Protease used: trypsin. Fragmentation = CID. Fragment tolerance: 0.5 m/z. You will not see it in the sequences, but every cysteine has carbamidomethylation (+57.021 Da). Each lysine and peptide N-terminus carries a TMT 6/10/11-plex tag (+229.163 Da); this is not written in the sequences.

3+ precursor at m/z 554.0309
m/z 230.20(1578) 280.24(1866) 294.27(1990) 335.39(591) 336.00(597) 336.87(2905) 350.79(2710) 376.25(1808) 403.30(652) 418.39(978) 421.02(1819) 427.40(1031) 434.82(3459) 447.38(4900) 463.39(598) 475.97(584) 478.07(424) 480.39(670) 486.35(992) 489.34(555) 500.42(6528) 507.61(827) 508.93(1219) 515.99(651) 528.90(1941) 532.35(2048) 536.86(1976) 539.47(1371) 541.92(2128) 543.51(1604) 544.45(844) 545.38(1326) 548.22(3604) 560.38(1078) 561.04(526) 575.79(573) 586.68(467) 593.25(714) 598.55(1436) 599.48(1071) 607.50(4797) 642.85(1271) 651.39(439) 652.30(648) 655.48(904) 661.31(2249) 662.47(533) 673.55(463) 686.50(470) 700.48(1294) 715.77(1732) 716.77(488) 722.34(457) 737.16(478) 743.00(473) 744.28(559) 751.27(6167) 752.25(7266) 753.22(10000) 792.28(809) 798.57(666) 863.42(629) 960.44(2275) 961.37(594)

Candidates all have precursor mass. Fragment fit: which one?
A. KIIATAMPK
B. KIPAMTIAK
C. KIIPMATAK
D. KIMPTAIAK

Choice B, KIPAMTIAK. Per candidate, the matched b and y ions number 9 for A, 17 for B, 11 for C and 12 for D.

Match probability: 99%
Assigned peaks:
- 294.27: b1^2
- 350.79: b2^2
- 376.25: y1
- 434.82: b4^2
- 447.38: y2
- 500.42: b5^2
- 541.92: b6-18^2
- 548.22: prec-18^3
- 560.38: y3
- 598.55: b7-18^2
- 607.50: b7^2
- 642.85: b8^2
- 661.31: y4
- 662.47: y4 iso1
- 700.48: b2
- 792.28: y5
- 863.42: y6
- 960.44: y7
- 961.37: y7 iso1